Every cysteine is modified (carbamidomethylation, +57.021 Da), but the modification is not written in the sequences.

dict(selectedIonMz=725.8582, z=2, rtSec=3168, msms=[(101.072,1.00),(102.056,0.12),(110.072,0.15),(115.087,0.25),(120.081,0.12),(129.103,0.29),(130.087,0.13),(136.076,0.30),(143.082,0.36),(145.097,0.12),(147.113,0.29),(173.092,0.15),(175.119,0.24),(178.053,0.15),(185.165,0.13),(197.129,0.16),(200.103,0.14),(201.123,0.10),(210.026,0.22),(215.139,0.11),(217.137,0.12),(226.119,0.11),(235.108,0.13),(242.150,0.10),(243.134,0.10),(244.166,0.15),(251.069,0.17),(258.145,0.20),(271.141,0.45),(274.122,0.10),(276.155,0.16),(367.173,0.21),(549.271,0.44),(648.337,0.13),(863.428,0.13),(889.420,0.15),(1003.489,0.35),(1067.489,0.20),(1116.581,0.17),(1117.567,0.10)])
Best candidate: AAQLGM(ox)NTVCIEK 0.99
Elemental formula: C59H103N17O21S2; Mass error: +4.3 ppm; Bond coverage: 8 of 12; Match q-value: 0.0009; Neutral mass: 1449.702 Da; Order not shown by the fragments: G5-M6, N7-T8, C10-I11
Peak identities:
y1 147.113
y2 276.155
y4 549.271
y5 648.337
y7 863.428
y9 1067.489
b2 143.082
b3 271.141
y1-H2O 129.103
y1-NH3 130.087
y2-H2O 258.145
y9-CH4SO 1003.489
a2 115.087
imm(Q) 101.072
imm(E) 102.056

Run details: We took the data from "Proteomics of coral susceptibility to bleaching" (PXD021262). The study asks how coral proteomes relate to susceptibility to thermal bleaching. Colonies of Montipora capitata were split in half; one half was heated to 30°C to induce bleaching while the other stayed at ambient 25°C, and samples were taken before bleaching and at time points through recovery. Conditions of this sample: organism: Montipora capitata; material: coral tissue and skeletal matrix. The peptides come from proteins digested with trypsin. Fragmentation: HCD; instrument: Q Exactive.